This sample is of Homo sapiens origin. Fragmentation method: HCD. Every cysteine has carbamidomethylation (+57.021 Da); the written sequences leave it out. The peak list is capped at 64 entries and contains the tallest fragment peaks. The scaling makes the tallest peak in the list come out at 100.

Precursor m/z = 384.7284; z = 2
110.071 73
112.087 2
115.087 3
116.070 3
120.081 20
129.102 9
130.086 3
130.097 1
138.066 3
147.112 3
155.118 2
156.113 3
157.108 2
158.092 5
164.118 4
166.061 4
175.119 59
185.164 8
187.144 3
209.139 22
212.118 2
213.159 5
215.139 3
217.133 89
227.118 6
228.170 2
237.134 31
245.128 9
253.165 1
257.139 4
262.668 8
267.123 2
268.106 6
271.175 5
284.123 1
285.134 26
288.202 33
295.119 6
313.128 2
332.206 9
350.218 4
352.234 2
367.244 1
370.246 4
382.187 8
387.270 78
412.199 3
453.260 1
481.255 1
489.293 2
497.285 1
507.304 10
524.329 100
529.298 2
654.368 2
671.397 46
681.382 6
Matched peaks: y_4 524.33 | a_2 217.13 | y_3 387.27 | H immonium 110.07 | y_1 175.12 | y_5 671.40 | y_2 288.20 | internal HV 237.13 | internal FH 285.13 | internal HV-28 209.14 | F immonium 120.08 | y_4-17 507.30 | b_2 245.13 | y_4^2 262.67 | internal VI-28 185.16 | b_3 382.19 | b_2-18 227.12 | y_1-17 158.09 | internal VI 213.16 | y_2-17 271.18 | internal HVI 350.22 | y_3-17 370.25 | internal FH-28 257.14 | R-17 immonium 112.09 | y_1-18 157.11 | y_5-17 654.37 | b_4 481.26 | internal FHVI 497.29 | a_4 453.26
Best match: PFHVIR - weak or PFHVLR - weak
The sequence fits with Ile and with Leu.
Precursor neutral mass: 767.442 Da